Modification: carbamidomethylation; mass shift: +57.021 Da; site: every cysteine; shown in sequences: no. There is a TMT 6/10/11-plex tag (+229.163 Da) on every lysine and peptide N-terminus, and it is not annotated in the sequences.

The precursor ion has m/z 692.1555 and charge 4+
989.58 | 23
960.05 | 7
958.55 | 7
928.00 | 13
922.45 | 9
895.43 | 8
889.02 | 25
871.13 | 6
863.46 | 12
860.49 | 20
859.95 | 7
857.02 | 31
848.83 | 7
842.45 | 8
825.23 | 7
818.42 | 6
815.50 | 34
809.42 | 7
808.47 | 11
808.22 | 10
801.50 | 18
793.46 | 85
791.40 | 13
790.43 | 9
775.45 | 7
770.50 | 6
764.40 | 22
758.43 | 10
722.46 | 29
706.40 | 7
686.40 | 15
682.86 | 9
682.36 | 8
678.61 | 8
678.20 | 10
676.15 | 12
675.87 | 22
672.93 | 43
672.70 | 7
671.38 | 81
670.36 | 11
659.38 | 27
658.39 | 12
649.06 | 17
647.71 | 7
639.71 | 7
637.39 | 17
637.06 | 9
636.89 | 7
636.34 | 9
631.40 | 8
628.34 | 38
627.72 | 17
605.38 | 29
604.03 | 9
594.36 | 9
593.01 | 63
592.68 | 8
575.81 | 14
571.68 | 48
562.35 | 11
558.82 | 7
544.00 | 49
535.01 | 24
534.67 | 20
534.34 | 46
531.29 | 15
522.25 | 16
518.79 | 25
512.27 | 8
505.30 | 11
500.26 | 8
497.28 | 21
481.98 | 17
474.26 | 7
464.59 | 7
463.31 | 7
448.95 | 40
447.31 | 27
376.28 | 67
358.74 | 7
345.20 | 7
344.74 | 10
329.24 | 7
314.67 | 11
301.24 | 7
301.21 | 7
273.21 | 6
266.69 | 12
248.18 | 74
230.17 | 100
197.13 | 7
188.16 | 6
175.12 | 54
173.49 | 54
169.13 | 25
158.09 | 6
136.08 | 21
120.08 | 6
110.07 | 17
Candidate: KEVGKDVWM[Oxidation]PVTSASAK
Confidence in the match: 0.99
Modified residues: oxidation on M9 | Theoretical neutral mass: 2764.5969 Da | Share of listed intensity explained: 37% | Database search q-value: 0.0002 | Precursor neutral mass: 2764.593 Da | Stretches of unproven order: K1-E2, V3-D6, P10-V11, T12-S13
Identified fragments: 230.17 [intact tag]; 358.74 [b2++]; 376.28 [y1]; 447.31 [y2]; 448.95 [b6+++]; 481.98 [b7+++]; 534.34 [y3]; 544.00 [b8+++]; 593.01 [b9+++]; 605.38 [y4]; 658.39 [b11+++]; 672.93 [b6++]; 676.15 [precursor-CH4SO++++]; 722.46 [b7++]; 775.45 [y6-H2O]; 793.46 [y6]; 815.50 [b8++]; 889.02 [b9++]; 989.58 [y8]

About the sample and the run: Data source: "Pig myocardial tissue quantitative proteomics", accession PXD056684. The specimen is from Sus scrofa domesticus. Recorded for this sample: strain: Large White; material: myocardial tissue. Digested with trypsin. Fragmentation: HCD; instrument: Orbitrap Fusion.